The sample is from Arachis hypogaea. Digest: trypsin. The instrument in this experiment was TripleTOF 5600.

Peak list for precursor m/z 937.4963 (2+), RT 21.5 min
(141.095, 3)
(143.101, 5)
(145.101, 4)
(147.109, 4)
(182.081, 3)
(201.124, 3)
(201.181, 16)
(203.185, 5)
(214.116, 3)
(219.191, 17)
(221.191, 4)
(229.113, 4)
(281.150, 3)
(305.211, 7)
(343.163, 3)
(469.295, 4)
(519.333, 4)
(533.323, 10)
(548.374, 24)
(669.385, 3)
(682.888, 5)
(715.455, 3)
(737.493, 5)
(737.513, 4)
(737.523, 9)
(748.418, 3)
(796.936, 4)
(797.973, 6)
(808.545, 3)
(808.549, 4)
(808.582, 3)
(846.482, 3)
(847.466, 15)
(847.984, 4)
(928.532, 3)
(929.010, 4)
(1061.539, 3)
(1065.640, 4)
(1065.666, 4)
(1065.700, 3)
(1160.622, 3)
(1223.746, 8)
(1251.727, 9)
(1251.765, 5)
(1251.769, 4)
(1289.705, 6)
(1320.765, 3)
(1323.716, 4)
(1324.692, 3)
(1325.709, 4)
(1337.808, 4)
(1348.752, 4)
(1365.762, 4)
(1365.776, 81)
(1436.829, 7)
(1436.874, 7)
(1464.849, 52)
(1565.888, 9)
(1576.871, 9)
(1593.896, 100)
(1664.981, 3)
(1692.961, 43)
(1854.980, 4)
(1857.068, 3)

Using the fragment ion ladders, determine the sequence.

The precursor is at m/z 937.4963, its charge is 2+, and its neutral mass is 1872.978 Da.

Take a proton (1.007) as the start and read the b series from the N-terminus:
b1 737.513: +736.506 = K(+304.21) with the terminal +304.21
b2 808.549: +71.036 = A
b4 1065.640: +257.091 = a gap that may be C(+57.02) + P, or E + Q (this step gives no order)
b5 1251.727: +186.087 = W
b6 1365.776: +114.049 = N
b7 1464.849: +99.073 = V
b8 1593.896: +129.047 = E
b9 1692.961: +99.065 = V
Subtracting water and the last b ion from MH+: 163.01 = Y

Combined: (+304.21)-K(+304.21)A(257.091 Da)WNVEVY. These steps give only the mass of each gap.

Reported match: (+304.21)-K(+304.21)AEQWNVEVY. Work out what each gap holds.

257.091: EQ, 257.101 by calculation
Whole peptide: calculated 1873.020 Da, measured 1872.978.

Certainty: 0.99
Peak assignments: y1 = 182.081, y2 = 281.150, cleaved tag = 305.211, internal-NVE = 343.163, b1 = 737.513, b2 = 808.549, precursor-NH3^2 = 929.010, b4 = 1065.640, b5 = 1251.727, b6-NH3 = 1348.752, b6 = 1365.776, b7 = 1464.849, a8 = 1565.888, b8-NH3 = 1576.871, b8 = 1593.896, b9 = 1692.961